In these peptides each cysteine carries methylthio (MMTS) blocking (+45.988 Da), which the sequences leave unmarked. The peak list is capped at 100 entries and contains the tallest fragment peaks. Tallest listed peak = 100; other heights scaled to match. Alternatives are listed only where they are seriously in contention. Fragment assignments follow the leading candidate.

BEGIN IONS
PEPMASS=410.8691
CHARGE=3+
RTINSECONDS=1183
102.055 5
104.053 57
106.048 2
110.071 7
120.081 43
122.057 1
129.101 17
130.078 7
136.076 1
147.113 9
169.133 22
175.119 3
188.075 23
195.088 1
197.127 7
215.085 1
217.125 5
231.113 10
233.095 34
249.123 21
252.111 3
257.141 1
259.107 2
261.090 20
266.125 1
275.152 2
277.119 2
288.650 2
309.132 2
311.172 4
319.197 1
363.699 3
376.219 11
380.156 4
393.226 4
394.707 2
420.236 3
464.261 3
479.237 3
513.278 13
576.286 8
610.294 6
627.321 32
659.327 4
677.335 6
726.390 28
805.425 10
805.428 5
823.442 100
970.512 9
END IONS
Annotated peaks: {"y1": 147.113, "y3": 319.197, "y4": 376.219, "y5": 513.278, "y5++": 257.141, "y6": 627.321, "y7": 726.390, "y7++": 363.699, "y8": 823.442, "y8+++": 275.152, "y9": 970.512, "b2": 261.090, "y1-H2O": 129.101, "y6-NH3": 610.294, "y8-H2O": 805.428, "a2": 233.095, "internal PV-CO": 169.133, "internal HG": 195.088, "internal PV": 197.127, "internal EF-CO": 249.123, "internal NH": 252.111, "internal EF-H2O": 259.107, "internal HGA": 266.125, "internal EF": 277.119, "internal NHG": 309.132, "internal PVN": 311.172, "internal PVNHGA": 576.286, "imm(E)": 102.055, "imm(M)": 104.053, "imm(H)": 110.071, "imm(F)": 120.081}
Sequence: MEFPVNHGATK [99%]
Chemical formula: C54H83N15O16S
Precursor mass error: -0.7 ppm
Explained intensity: 84%
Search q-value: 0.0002
From protein: Ubiquitin carboxyl-terminal hydrolase (Uchl1, A0AAD8GJD3)
Position in protein: 181-191

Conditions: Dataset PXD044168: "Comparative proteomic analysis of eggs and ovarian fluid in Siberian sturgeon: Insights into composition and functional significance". The sample was obtained from Acipenser baerii. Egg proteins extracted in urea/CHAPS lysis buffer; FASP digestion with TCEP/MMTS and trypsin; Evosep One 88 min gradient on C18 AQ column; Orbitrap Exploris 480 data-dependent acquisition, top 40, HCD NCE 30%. enzyme=trypsin. Instrument used: Orbitrap Exploris 480.